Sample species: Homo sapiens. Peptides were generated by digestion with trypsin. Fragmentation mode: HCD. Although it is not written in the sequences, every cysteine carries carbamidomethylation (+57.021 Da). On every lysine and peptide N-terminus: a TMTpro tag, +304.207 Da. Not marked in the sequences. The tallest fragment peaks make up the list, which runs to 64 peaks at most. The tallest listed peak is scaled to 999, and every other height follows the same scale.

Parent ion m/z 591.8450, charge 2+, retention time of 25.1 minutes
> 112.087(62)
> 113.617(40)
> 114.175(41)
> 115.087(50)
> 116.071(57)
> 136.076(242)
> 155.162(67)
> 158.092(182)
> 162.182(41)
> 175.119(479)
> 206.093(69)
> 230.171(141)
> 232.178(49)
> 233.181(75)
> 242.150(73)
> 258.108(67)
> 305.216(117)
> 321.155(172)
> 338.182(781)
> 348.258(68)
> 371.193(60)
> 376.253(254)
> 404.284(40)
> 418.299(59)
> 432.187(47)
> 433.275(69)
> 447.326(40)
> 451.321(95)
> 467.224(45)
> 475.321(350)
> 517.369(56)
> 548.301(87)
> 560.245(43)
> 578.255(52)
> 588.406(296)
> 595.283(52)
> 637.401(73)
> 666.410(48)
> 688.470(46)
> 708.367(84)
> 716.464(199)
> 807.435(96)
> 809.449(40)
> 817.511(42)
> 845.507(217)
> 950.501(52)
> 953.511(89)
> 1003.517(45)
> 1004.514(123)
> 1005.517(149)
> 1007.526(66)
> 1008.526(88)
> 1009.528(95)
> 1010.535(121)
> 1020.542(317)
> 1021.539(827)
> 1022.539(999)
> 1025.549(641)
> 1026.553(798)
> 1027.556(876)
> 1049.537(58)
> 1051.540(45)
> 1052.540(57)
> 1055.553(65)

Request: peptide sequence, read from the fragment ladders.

From precursor m/z 591.8450 and charge 2+, the neutral mass comes to 1181.675 Da.

The y series is read from the C-terminus and starts from water plus a proton (19.018):
y1 175.119: +156.101 = R
y2 338.182: +163.063 = Y
y3 467.224: +129.042 = E
y4 595.283: +128.059 = Q
y5 708.367: +113.084 = L/I
y6 807.435: +99.068 = V
The gap from the last y ion to the whole peptide (MH+) is 375.25, which corresponds to A with the terminal +304.21

Here is the b series, read from the N-terminus and starting from a proton (1.007):
b1 376.253: +375.246 = A with the terminal +304.21
b2 475.321: +99.068 = V
b3 588.406: +113.085 = L/I
b4 716.464: +128.058 = Q
b5 845.507: +129.043 = E
Remaining mass between the last b ion and MH+ - H2O: 319.17 = perhaps R + Y (order unknown)

The peptide matched here is AVLQEYR; its mass is calculated as 1181.673 Da. Caveat: nothing in these steps tells L from I.

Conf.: very high, 99%
Fragment ions:
mz,ion
112.087,imm R-NH3
136.076,imm Y
158.092,y1-NH3
175.119,y1
305.216,whole tag
321.155,y2-NH3
338.182,y2
348.258,a1
371.193,internal-LQE
376.253,b1
447.326,a2
467.224,y3
475.321,b2
578.255,y4-NH3
588.406,b3
595.283,y4
688.470,a4
708.367,y5
716.464,b4
807.435,y6
817.511,a5
845.507,b5